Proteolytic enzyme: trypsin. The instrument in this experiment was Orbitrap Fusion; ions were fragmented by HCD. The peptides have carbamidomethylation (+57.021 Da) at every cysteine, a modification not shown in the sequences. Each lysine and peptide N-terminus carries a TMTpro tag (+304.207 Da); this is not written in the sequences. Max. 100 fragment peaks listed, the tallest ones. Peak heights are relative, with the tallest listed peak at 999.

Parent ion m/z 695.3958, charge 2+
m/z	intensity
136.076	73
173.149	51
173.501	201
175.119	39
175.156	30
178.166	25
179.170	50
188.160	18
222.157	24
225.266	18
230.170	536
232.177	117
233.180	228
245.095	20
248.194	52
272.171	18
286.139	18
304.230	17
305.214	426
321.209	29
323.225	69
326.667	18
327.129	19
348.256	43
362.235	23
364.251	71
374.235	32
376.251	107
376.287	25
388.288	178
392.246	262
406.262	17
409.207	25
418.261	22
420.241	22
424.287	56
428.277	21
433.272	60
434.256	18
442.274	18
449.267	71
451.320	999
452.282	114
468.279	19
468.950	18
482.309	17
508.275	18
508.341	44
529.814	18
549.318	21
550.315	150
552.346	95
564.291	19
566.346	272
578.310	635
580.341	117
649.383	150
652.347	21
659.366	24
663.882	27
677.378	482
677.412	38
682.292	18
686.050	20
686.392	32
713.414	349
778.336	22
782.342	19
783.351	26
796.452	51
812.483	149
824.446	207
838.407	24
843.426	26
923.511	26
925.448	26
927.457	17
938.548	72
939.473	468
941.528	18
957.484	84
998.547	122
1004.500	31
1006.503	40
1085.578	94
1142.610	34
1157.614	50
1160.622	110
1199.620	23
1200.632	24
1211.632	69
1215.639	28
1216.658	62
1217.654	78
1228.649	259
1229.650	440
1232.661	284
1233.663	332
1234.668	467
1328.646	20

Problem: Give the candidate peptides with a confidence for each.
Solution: SGEVFDK [0.99]

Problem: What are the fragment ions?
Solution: 286.139 GEV internal, 305.214 tag ion, 364.251 a(1), 392.246 b(1), 449.267 b(2), 451.320 y(1), 549.318 y(2)-NH3, 550.315 a(3), 566.346 y(2), 578.310 b(3), 649.383 a(4), 659.366 b(4)-H2O, 677.378 b(4), 686.392 precursor-H2O^2, 713.414 y(3), 796.452 a(5), 812.483 y(4), 824.446 b(5), 923.511 y(5)-H2O, 939.473 b(6), 941.528 y(5), 998.547 y(6)

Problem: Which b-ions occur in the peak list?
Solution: b1, b2, b3, b4, b5 and b6.

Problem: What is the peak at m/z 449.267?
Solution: The peak at m/z 449.267 is the ion b(2), which here means the first 2 residues (SG), charge 1+.

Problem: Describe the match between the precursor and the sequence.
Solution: Calculated m/z: 695.3971; error: -1.9 ppm.

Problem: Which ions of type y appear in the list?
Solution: y1, y2, y3, y4, y5 and y6.